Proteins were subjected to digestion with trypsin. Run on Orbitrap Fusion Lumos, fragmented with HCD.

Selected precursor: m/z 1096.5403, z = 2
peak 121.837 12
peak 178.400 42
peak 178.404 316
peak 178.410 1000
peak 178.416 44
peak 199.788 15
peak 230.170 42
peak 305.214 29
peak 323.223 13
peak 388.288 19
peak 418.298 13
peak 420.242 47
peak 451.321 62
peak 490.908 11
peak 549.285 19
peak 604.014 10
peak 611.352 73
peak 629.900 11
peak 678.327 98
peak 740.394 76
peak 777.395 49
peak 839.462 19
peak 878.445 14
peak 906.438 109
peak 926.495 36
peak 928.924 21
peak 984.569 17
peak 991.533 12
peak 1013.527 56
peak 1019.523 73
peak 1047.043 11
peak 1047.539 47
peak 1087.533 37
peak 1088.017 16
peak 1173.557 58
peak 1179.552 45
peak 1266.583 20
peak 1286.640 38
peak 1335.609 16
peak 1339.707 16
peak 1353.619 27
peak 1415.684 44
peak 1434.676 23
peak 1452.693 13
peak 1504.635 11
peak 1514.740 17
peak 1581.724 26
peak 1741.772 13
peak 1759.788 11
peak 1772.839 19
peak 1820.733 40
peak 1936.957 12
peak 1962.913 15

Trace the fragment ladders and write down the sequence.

The precursor at m/z 1096.5403 with charge 2+ has a neutral mass of 2191.066 Da.

Starting from water plus a proton (19.018), the y series reads from the C-terminus:
y1 451.321: +432.303 = K(+304.21)
y2 611.352: +160.031 = C(+57.02)
y3 740.394: +129.042 = E
y4 839.462: +99.068 = V
y5 926.495: +87.033 = S
y6 1013.527: +87.032 = S
y7 1173.557: +160.030 = C(+57.02)
y8 1286.640: +113.083 = L/I
y9 1415.684: +129.044 = E
y10 1514.740: +99.056 = V
y12 1772.839: +258.099 = perhaps E + E
Spacing between the final y ion and MH+: 419.23 = D with the terminal +304.21

The b ions, taken from the N-terminus, build up from a proton (1.007):
b1 420.242: +419.235 = D with the terminal +304.21
b2 549.285: +129.043 = E
b3 678.327: +129.042 = E
b4 777.395: +99.068 = V
b5 906.438: +129.043 = E
b6 1019.523: +113.085 = L/I
b7 1179.552: +160.029 = C(+57.02)
b8 1266.583: +87.031 = S
b9 1353.619: +87.036 = S
b10 1452.693: +99.074 = V
b11 1581.724: +129.031 = E
b12 1741.772: +160.048 = C(+57.02)
Step from the last b ion to MH+ less water: 432.29 = K(+304.21)

With a calculated mass of 2191.063 Da, (+304.21)-DEEVELC(+57.02)SSVEC(+57.02)K(+304.21) is the matched peptide. Note that the steps do not separate L from I.

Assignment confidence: 0.99
Interpreted peaks: 906.438 b5, 678.327 b3, 740.394 y3, 611.352 y2, 1019.523 b6, 451.321 y1, 1173.557 y7, 1013.527 y6, 777.395 b4, 420.242 b1, 1179.552 b7, 1415.684 y9, 1286.640 y8, 1087.533 precursor-H2O(2+), 926.495 y5, 305.214 tag ion, 1353.619 b9, 1581.724 b11, 1434.676 b10-H2O, 1266.583 b8, 1772.839 y12, 839.462 y4, 549.285 b2, 1514.740 y10, 1088.017 precursor-NH3(2+), 1335.609 b9-H2O, 878.445 a5, 1741.772 b12, 1452.693 b10, 991.533 a6